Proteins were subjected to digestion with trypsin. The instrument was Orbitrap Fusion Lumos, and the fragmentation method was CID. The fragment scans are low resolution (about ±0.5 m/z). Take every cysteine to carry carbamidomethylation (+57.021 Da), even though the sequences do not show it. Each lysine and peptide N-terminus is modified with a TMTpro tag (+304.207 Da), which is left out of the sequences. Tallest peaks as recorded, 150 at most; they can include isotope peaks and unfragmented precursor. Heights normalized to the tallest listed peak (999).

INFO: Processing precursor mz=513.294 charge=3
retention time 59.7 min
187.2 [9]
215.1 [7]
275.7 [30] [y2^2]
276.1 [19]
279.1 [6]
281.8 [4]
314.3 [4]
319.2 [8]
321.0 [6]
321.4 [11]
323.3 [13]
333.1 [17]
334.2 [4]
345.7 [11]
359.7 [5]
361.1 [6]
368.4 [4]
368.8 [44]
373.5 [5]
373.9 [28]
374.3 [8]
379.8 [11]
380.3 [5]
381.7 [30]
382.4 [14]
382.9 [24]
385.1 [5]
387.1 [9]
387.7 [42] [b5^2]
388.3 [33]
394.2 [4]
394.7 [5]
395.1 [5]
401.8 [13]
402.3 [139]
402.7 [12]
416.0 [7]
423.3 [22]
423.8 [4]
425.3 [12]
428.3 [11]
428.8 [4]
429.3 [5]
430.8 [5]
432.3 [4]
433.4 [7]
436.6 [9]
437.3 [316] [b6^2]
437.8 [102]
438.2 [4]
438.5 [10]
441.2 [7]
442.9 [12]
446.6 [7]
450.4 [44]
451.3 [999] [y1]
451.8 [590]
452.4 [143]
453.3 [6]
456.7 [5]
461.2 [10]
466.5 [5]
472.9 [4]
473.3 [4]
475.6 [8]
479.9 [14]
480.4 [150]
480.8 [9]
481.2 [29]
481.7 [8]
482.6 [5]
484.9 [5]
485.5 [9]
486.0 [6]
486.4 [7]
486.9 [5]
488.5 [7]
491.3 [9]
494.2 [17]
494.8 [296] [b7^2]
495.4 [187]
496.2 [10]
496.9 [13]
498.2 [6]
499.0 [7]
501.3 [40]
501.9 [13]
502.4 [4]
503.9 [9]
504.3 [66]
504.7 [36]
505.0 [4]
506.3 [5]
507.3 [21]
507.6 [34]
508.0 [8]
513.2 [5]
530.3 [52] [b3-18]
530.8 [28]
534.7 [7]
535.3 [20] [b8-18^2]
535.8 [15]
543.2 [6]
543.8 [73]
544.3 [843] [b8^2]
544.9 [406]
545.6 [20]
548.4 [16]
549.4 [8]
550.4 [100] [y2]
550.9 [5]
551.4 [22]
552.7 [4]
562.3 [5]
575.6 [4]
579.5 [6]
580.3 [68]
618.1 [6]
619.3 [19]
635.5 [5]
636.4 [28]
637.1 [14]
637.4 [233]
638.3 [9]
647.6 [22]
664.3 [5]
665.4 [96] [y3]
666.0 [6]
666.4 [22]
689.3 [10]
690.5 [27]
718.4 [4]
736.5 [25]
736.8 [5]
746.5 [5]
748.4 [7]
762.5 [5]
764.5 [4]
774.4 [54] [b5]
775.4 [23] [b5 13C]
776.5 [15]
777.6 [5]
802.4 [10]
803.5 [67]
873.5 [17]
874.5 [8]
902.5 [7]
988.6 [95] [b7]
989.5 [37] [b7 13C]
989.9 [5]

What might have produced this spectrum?
GEGPEVDVK, 99%

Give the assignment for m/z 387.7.
Ion b5^2 is the peak at m/z 387.7: the first 5 residues (GEGPE), charge 2+.

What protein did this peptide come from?
Neuroblast differentiation-associated protein AHNAK (AHNAK, Q09666), residues 1397 to 1405.

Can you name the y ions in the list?
y1, y2 and y3.